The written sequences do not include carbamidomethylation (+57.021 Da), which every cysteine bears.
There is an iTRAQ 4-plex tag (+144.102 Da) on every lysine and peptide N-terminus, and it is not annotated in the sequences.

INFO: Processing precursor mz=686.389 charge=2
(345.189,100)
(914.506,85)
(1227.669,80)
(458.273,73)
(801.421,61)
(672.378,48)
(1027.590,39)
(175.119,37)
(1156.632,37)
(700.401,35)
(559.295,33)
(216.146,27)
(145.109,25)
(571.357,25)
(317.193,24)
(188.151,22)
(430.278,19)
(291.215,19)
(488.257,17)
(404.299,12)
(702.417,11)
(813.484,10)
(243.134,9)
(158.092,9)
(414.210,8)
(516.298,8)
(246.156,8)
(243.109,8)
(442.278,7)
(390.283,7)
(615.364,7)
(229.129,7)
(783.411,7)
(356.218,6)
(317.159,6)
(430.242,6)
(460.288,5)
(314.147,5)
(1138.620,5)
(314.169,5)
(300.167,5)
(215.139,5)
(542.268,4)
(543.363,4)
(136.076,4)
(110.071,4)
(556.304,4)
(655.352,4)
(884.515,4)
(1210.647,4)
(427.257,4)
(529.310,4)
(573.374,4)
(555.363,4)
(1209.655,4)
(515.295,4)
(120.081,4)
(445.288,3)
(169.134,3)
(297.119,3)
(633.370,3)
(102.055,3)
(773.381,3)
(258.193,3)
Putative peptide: AEILELAGNAAR
Assignment confidence: 99%
Molecular formula: C56[13C]3H102N17[15N]O19 | Calculated monoisotopic mass: 1370.7640 Da | Backbone bonds with an ion: 10 of 11 | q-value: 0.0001 | Residues whose order the peaks leave open: G8-N9
Explained peaks: [(102.06, "immonium E"), (145.11, "tag ion"), (158.09, "y1-NH3+"), (175.12, "y1+"), (188.15, "a1+"), (215.14, "int. EI-CO"), (216.15, "b1+"), (229.13, "y2-NH3+"), (243.11, "int. AGN"), (243.13, "int. EI"), (246.16, "y2+"), (300.17, "y3-NH3+"), (314.15, "int. AGNA"), (314.17, "int. ELA"), (317.19, "y3+"), (345.19, "b2+"), (356.22, "int. EIL"), (414.21, "y4-NH3+"), (427.26, "int. LELA"), (430.28, "a3+"), (458.27, "b3+"), (488.26, "y5+"), (542.27, "y6-NH3+"), (543.36, "a4+"), (559.30, "y6+"), (571.36, "b4+"), (655.35, "y7-NH3+"), (672.38, "y7+"), (700.40, "b5+"), (783.41, "y8-H2O+"), (801.42, "y8+"), (813.48, "b6+"), (884.52, "b7+"), (914.51, "y9+"), (1027.59, "y10+"), (1138.62, "y11-H2O+"), (1156.63, "y11+")]

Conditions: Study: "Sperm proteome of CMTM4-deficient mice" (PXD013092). The sample comes from Mus musculus. Conditions of this sample: material: sperm; itraq mix: Cmtm4 knockout and wild type. Protein cleavage by trypsin. The mass spectrometer used for acquisition was Q Exactive.